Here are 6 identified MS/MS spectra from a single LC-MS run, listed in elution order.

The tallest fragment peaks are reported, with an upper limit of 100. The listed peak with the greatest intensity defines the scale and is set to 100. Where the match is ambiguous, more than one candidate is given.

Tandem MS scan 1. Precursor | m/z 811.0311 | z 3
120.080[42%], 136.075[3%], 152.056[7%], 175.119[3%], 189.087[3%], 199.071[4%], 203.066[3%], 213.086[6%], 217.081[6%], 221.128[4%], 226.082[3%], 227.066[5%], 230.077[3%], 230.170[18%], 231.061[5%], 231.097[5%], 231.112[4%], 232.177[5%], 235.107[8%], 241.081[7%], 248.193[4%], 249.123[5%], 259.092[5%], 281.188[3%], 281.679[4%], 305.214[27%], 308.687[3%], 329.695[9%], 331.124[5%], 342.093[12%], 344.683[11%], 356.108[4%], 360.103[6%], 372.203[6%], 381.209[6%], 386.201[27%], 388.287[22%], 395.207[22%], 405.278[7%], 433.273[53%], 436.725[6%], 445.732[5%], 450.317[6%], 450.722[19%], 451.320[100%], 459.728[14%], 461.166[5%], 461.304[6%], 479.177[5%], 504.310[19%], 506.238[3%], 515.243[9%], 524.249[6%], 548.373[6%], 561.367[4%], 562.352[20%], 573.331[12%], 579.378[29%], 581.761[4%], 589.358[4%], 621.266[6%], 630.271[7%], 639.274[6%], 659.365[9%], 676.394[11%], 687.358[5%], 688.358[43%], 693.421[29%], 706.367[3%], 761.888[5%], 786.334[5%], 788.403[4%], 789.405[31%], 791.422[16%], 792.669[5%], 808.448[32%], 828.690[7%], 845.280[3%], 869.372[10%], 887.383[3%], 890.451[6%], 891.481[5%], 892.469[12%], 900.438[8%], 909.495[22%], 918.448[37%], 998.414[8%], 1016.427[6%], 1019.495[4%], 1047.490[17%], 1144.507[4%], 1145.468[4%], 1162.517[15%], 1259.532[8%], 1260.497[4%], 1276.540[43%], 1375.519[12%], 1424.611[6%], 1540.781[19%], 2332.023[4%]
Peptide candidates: {"(+304.21)-QAS(+79.97)DTEEDDFTDNQK(+304.21)": 0.99}
Chemical formula: C85[13C]14H154N21[15N]4O43P
Precursor mass error: -0.3 ppm
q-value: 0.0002
Observed mass: 2430.071 Da
Order not shown by the fragments: S3-D4
Fragment assignments: immonium F at 120.080; int(DT-CO) at 189.087; int(DT-H2O) at 199.071; int(DD-CO) at 203.066; int(TE-H2O) at 213.086; int(DT) at 217.081; int(FT-CO) at 221.128; int(DN) at 230.077; int(DD) at 231.061; int(TE) at 231.097; int(FT-H2O) at 231.112; int(EE-H2O) at 241.081; int(FT) at 249.123; int(EE) at 259.092; y2-NH3^2 at 281.679; intact tag at 305.214; int(TDN) at 331.124; int(EDD-H2O) at 342.093; int(EDD) at 360.103; a1 at 405.278; b1 at 433.273; y1 at 451.320; int(DDFT) at 479.177; b2 at 504.310; y2-H2O at 561.367; y2-NH3 at 562.352; b3-H3PO4 at 573.331; y2 at 579.378; y3-NH3 at 676.394; b4-H3PO4 at 688.358; y3 at 693.421; b4 at 786.334; b5-H3PO4 at 789.405; y4-NH3 at 791.422; y4 at 808.448; b5-H2O at 869.372; b5 at 887.383; y5-H2O at 891.481; y5-NH3 at 892.469; y5 at 909.495; b6-H3PO4 at 918.448; b6-H2O at 998.414; b6 at 1016.427; b7-H3PO4 at 1047.490; b7 at 1145.468; b8-H3PO4 at 1162.517; b8 at 1260.497; b9 at 1375.519; b10-H3PO4 at 1424.611

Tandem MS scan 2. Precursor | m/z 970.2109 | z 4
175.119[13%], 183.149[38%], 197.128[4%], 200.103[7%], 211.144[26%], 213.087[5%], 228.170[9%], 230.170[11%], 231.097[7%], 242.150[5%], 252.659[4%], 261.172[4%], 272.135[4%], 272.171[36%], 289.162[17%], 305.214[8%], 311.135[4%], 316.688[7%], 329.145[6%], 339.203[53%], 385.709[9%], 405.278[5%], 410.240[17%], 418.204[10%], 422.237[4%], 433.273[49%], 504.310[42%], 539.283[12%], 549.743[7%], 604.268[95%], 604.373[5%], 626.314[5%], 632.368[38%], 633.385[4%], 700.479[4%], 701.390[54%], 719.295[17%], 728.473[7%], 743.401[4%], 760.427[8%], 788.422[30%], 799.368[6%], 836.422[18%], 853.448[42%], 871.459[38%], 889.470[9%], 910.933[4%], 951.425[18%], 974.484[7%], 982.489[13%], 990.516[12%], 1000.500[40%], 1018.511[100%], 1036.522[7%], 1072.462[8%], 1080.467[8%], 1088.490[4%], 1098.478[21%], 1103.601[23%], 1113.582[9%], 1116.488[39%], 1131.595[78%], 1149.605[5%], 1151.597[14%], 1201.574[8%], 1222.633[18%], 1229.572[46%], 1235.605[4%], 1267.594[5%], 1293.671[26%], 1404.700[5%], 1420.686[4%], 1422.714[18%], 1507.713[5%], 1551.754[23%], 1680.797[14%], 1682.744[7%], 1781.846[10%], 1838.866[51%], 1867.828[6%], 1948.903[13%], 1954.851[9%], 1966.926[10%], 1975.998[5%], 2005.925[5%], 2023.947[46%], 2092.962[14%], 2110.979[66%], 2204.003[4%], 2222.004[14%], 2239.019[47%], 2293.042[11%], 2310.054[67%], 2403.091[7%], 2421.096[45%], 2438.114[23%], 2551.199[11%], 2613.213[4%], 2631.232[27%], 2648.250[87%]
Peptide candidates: {"(+304.21)-QAQS(+79.97)STEIPLQAESGQGTEEEAAK(+304.21)DGEENR": 0.95}
Chemical formula: C143[13C]14H256N41[15N]4O66P
Precursor mass error: -0.1 ppm
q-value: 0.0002
Observed mass: 3876.814 Da
Order not shown by the fragments: S5-E7, P9-E13, G26-E27
Fragment assignments: y1 at 175.119; int(IP-CO) at 183.149; int(AQ) at 200.103; int(IP) at 211.144; int(TE-H2O) at 213.087; int(TE) at 231.097; int(LQ) at 242.150; y2-NH3 at 272.135; y2 at 289.162; intact tag at 305.214; int(QAE-H2O) at 311.135; int(QAE) at 329.145; int(PLQ) at 339.203; a1 at 405.278; int(PLQA) at 410.240; y3 at 418.204; b1 at 433.273; b2 at 504.310; int(PLQAE) at 539.283; y5 at 604.268; a3 at 604.373; int(PLQAES) at 626.314; b3 at 632.368; b4-H3PO4 at 701.390; y6 at 719.295; b5-H3PO4 at 788.422; b4 at 799.368; b6-H3PO4 at 889.470; y14-H2O^2 at 910.933; b7-H3PO4 at 1018.511; a7 at 1088.490; b7-H2O at 1098.478; b7 at 1116.488; b8-H3PO4 at 1131.595; y7 at 1151.597; a8 at 1201.574; y8 at 1222.633; b8 at 1229.572; y21-H2O^2 at 1267.594; y9 at 1293.671; y10-H2O at 1404.700; y10 at 1422.714; y11 at 1551.754; y12 at 1680.797; y13 at 1781.846; y14 at 1838.866; y15-H2O at 1948.903; y15 at 1966.926; y16-H2O at 2005.925; y16 at 2023.947; y17-H2O at 2092.962; y17 at 2110.979; y18-H2O at 2222.004; y19-H2O at 2293.042; b19-NH3 at 2310.054; y20-H2O at 2421.096; b20-H2O at 2438.114; y22-H2O at 2631.232

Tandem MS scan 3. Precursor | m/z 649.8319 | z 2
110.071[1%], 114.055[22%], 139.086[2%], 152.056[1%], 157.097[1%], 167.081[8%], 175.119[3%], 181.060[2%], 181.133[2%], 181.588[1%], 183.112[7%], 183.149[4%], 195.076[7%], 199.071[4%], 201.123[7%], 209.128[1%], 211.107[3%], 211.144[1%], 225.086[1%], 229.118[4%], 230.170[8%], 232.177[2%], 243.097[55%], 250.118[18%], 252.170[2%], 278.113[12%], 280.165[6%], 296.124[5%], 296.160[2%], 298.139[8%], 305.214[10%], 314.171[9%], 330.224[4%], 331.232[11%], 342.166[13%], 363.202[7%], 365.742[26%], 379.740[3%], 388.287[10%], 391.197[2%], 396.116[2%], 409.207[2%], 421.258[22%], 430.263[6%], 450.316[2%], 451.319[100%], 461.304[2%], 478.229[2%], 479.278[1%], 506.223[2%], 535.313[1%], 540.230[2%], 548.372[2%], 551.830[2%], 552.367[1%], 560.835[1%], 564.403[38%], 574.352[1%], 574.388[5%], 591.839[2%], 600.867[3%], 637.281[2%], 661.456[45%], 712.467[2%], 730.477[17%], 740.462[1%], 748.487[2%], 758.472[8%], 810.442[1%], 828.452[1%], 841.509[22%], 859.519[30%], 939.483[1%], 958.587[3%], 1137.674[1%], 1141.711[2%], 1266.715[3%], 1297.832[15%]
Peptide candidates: {"(+42.01)-AEVES(+79.97)PLK(+304.21)": 0.99}
Chemical formula: C48[13C]7H93N10[15N]2O21P
Precursor mass error: +0.1 ppm
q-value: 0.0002
Observed mass: 1297.649 Da
Order not shown by the fragments: none
Fragment assignments: b1 at 114.055; int(PL-CO) at 183.149; int(EV-CO) at 201.123; int(EV-H2O) at 211.107; int(PL) at 211.144; b2-H2O at 225.086; int(EV) at 229.118; b2 at 243.097; intact tag at 305.214; a3 at 314.171; b3 at 342.166; y4-H3PO4^2 at 365.742; int(VES(+79.97)) at 396.116; y5-H3PO4^2 at 430.263; y1 at 451.319; b5-H3PO4 at 540.230; y2 at 564.403; b6-H3PO4 at 637.281; y3 at 661.456; y4-H3PO4 at 730.477; y4-H2O at 810.442; y4 at 828.452; y5-H3PO4 at 859.519; y5-H2O at 939.483; y6-H3PO4 at 958.587

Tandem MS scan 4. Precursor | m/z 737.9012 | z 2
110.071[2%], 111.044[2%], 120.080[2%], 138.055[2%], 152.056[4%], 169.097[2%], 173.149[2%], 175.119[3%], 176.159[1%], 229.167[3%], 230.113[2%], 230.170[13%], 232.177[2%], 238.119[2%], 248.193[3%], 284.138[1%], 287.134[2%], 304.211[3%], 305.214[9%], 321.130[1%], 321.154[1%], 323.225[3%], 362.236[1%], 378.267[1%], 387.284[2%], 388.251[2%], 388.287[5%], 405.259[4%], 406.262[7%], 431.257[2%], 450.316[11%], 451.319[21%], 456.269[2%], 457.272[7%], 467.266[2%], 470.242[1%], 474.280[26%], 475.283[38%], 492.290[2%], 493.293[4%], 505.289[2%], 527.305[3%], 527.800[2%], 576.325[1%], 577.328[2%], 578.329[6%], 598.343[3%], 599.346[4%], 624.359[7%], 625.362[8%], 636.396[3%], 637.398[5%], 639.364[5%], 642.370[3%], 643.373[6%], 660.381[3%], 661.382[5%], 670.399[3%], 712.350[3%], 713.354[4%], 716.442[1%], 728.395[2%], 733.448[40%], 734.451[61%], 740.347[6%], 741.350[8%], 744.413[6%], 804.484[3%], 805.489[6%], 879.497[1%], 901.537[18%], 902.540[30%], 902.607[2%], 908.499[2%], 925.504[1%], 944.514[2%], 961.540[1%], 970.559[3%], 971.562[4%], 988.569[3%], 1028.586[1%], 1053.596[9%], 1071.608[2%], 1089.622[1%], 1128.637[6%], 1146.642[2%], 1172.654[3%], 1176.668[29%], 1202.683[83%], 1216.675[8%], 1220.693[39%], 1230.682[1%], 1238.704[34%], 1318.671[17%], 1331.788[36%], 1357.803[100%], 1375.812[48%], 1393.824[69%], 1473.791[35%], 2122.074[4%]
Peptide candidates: {"(+304.21)-TS(+79.97)PAPWK(+304.21)": 0.99}
Chemical formula: C53[13C]14H106N11[15N]4O19P
Precursor mass error: +0.0 ppm
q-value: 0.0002
Observed mass: 1473.788 Da
Order not shown by the fragments: none
Fragment assignments: intact tag at 305.214; a1 at 378.267; b1 at 406.262; y1 at 451.319; b2-H3PO4 at 475.283; y2 at 637.398; b4-H3PO4 at 643.373; a4 at 713.354; y3-H2O at 716.442; y3 at 734.451; b4 at 741.350; y4 at 805.489; y5 at 902.540; y6-H3PO4 at 971.562

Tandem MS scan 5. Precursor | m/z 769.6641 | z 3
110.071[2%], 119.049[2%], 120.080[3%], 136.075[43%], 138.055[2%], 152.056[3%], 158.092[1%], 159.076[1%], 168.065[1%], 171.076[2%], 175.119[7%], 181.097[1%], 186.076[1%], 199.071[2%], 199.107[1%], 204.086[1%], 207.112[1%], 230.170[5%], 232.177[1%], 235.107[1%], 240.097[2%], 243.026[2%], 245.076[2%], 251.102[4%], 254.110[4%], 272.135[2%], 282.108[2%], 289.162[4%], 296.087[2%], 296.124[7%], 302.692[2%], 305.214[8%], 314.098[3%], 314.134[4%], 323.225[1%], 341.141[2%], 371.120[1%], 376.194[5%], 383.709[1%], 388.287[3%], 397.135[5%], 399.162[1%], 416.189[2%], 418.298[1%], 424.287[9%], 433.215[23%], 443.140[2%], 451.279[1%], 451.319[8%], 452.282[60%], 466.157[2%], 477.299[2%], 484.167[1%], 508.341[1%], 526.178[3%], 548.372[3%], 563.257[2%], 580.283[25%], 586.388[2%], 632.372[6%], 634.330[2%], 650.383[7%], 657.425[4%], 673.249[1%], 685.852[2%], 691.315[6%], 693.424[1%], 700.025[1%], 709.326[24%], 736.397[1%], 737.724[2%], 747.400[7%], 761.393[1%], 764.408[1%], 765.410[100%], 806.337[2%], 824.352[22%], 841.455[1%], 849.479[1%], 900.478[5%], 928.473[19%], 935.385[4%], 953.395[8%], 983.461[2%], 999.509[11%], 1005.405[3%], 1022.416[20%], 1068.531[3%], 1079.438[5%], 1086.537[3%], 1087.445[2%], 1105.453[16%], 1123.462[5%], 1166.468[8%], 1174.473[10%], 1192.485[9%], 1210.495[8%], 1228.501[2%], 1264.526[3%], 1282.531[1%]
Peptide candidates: {"(+304.21)-FPTDYASTS(+79.97)EDEFGSNR": 0.95}
Chemical formula: C90[13C]7H141N22[15N]2O39P
Precursor mass error: +0.2 ppm
Observed mass: 2305.970 Da
Order not shown by the fragments: P2-T3, T8-S9
Fragment assignments: immonium F at 120.080; immonium Y at 136.075; y1-NH3 at 158.092; int(AS) at 159.076; y1 at 175.119; int(PT-H2O) at 181.097; int(PT) at 199.107; int(YA-CO) at 207.112; int(YA) at 235.107; int(ED) at 245.076; y2-NH3 at 272.135; y2 at 289.162; int(PTD-H2O) at 296.124; intact tag at 305.214; int(PTD) at 314.134; y3 at 376.194; y4-NH3 at 416.189; a1 at 424.287; y4 at 433.215; b1 at 452.282; y5-NH3 at 563.257; y5 at 580.283; b3-H2O at 632.372; b3 at 650.383; y6-H2O at 691.315; y6 at 709.326; b4-H2O at 747.400; b4 at 765.410; y7-H2O at 806.337; y7 at 824.352; a5 at 900.478; b5 at 928.473; y8-H2O at 935.385; y8 at 953.395; b6 at 999.509; y9-H3PO4 at 1022.416; b7-H2O at 1068.531; b7 at 1086.537; y10-H3PO4 at 1123.462; y11-H3PO4 at 1210.495

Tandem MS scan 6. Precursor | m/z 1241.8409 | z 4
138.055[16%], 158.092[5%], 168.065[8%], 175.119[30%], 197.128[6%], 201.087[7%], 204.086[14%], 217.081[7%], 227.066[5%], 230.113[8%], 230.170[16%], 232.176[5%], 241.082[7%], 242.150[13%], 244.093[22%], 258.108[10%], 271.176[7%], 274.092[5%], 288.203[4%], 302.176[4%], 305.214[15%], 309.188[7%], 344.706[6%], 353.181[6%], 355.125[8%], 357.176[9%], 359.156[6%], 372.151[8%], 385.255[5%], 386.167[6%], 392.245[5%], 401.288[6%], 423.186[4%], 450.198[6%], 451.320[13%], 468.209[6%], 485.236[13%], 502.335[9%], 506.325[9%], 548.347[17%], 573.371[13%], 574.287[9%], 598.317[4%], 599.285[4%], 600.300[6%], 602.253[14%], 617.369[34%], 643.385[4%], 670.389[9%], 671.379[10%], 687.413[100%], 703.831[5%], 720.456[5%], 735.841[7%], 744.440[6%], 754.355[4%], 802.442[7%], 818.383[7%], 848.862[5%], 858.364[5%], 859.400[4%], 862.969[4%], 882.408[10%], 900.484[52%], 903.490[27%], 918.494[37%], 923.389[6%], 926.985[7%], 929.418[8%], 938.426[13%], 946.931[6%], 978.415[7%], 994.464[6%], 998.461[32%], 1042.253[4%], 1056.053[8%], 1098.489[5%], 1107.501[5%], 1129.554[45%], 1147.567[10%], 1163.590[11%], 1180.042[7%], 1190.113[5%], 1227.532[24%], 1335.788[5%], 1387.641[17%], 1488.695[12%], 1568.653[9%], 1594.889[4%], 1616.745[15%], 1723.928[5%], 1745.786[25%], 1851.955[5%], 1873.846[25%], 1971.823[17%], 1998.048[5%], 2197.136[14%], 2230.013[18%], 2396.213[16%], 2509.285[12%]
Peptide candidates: {"(+304.21)-SRS(+79.97)APDGGDEETQEQLQDQIAESGSIEEEEK(+304.21)TDNATLLR": 0.99}
Chemical formula: C188[13C]14H330N53[15N]4O85P
Precursor mass error: +0.1 ppm
Observed mass: 4963.334 Da
Order not shown by the fragments: S3-D6, G7-D9, E10-Q15, L16-Q19, A21-I26
Fragment assignments: y1-NH3 at 158.092; y1 at 175.119; int(AE) at 201.087; int(ES) at 217.081; int(TQ) at 230.113; int(QL) at 242.150; int(QD) at 244.093; int(QE) at 258.108; y2-NH3 at 271.176; y2 at 288.203; intact tag at 305.214; b3-H3PO4^2 at 309.188; b4-H3PO4^2 at 344.706; int(LQD) at 357.176; int(ETQ) at 359.156; int(QDQ) at 372.151; int(QEQ) at 386.167; b1 at 392.245; y3 at 401.288; int(QLQD) at 485.236; y4 at 502.335; b2 at 548.347; y5 at 573.371; b3-H3PO4 at 617.369; y6-NH3 at 670.389; y6 at 687.413; y7 at 802.442; b13-H2O^2 at 848.862; b6-H3PO4 at 900.484; y8 at 903.490; b6 at 998.461; b9-H3PO4 at 1129.554; b9 at 1227.532; y9 at 1335.788; b11-H3PO4 at 1387.641; b12-H3PO4 at 1488.695; b12-H2O at 1568.653; b13-H3PO4 at 1616.745; b14-H3PO4 at 1745.786; y13 at 1851.955; b15-H3PO4 at 1873.846; b15 at 1971.823; b18-H3PO4 at 2230.013; y19 at 2396.213; y20 at 2509.285

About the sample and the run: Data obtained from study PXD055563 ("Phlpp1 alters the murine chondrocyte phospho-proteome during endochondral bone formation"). Source organism: Mus musculus. Conditions of this sample: material: chondrocytes; extract: phosphopeptide enriched (Fe-NTA); fraction: 03. For digestion, trypsin was used. Spectra were acquired on Orbitrap Fusion Lumos.